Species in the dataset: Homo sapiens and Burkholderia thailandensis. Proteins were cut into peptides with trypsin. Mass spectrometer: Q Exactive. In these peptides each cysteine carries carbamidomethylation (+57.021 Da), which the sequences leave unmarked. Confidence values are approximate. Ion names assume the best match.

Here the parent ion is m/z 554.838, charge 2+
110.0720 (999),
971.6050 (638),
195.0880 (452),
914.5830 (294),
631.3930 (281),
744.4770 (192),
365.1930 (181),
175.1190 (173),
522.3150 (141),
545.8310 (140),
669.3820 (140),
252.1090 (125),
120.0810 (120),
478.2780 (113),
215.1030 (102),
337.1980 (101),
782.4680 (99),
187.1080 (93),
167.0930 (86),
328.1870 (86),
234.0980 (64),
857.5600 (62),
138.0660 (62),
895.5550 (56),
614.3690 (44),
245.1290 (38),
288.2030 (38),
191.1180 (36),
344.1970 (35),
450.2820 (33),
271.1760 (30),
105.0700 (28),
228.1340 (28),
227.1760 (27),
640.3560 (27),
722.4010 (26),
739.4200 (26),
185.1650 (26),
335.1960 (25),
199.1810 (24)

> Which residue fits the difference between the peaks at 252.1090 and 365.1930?
The gap comes to 113.0840. The residue that fits is leucine or isoleucine (L/I), residue mass 113.0841.

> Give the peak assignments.
y1 (175.1190), y2 (288.2030), y5 (631.3930), y6 (744.4770), y7 (857.5600), y8 (914.5830), y9 (971.6050), b2 (195.0880), b3 (252.1090), b4 (365.1930), b5 (478.2780), b7 (722.4010), y2-17 (271.1760), y5-17 (614.3690), b3-18 (234.0980), a2 (167.0930), a4 (337.1980), a5 (450.2820), precursor-18^2+ (545.8310), IL-28 internal (199.1810), IL internal (227.1760), GGI internal (228.1340), PF internal (245.1290), PFV internal (344.1970), imm(H) (110.0720), imm(F) (120.0810)

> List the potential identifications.
HGGILPFVLR
Chance of being right: 99%

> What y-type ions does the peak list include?
y1, y2, y5, y6, y7, y8 and y9.